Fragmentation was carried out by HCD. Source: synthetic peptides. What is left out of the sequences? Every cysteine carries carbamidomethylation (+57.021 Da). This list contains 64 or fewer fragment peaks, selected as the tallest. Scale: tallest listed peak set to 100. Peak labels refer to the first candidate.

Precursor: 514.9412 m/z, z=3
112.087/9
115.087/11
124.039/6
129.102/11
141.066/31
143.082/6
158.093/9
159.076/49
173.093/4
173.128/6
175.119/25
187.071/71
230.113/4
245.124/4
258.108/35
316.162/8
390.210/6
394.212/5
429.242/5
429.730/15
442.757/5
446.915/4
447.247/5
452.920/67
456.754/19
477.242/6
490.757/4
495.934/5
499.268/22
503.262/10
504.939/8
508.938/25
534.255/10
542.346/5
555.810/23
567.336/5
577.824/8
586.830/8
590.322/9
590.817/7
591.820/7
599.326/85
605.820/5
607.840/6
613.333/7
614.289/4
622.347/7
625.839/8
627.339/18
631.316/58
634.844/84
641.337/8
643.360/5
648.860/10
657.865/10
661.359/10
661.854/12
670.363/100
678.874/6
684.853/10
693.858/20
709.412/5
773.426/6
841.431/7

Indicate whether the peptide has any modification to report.
No, nothing to report.

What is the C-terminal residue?
That is arginine (R).

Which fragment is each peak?
y14-NH3(2+) = 670.363, y12-NH3(2+) = 599.326, y13-NH3(2+) = 634.844, b2 = 187.071, y14(3+) = 452.920, y7 = 631.316, a2 = 159.076, b3 = 258.108, y1 = 175.119, precursor-H2O(3+) = 508.938, y11-NH3(2+) = 555.810, y10-NH3(2+) = 499.268, b9(2+) = 456.754, y9(2+) = 429.730, internal-AA-CO = 115.087, b15(2+) = 684.853, y1-NH3 = 158.093, R-NH3 immonium = 112.087, b14(2+) = 641.337, y7(2+) = 316.162, y9-NH3 = 841.431, internal-AA = 143.082, y12(2+) = 607.840, y4 = 390.210, y14(2+) = 678.874, y5 = 477.242, y13(2+) = 643.360, y8(2+) = 394.212, y13(3+) = 429.242, y15(3+) = 495.934, b13(2+) = 605.820, y2-NH3 = 245.124, a3 = 230.113, y7-NH3 = 614.289

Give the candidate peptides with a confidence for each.
GEAASLRARPGSGASR
Confidence in the match: secure
Competing matches: -